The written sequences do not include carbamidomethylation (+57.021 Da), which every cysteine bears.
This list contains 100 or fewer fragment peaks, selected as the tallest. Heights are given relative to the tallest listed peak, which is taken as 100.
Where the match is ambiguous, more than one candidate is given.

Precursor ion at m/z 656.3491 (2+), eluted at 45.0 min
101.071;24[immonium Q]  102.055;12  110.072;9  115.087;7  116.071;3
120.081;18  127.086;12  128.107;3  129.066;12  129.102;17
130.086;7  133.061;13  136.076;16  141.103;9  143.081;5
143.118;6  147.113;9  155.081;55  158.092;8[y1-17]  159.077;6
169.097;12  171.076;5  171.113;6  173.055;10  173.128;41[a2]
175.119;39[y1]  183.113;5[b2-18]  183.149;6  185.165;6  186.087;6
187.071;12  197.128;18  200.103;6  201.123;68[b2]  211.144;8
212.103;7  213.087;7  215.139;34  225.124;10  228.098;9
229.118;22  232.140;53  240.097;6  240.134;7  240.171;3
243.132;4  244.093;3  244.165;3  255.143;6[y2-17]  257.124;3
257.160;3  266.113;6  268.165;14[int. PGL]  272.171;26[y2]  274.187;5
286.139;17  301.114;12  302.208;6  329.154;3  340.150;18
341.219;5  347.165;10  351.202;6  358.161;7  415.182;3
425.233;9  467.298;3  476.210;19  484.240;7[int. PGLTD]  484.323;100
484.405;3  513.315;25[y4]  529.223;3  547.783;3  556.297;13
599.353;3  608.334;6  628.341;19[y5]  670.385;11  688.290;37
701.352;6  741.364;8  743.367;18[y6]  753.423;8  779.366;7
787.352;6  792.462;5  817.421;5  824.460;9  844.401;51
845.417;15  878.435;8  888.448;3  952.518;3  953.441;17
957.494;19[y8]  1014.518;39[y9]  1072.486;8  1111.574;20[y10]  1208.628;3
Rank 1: TVPGLTDDQIPR (very strong, 99%)
Elemental formula: C56H94N16O20; Theoretical neutral mass: 1310.6830 Da; Error: +0.5 ppm; Share of listed intensity explained: 28%; Backbone bonds with an ion: 8 of 11; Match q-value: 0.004; Protein: 40S ribosomal protein S6 (PHATR_18559, B5Y4X4); Position in protein: 120-131; Organism: Phaeodactylum tricornutum; Measured neutral mass: 1310.684 Da; Order not shown by the fragments: T1-V2, L5-T6, Q9-I10

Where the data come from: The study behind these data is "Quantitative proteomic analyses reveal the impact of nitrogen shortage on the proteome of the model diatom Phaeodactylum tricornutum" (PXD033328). The origin of the sample is Phaeodactylum tricornutum. Conditions of this sample: strain: Pt1 CCMP2561; material: cells; time: 7 days. Digestion of the proteins employed trypsin. Data were collected with HCD fragmentation on Q Exactive HF.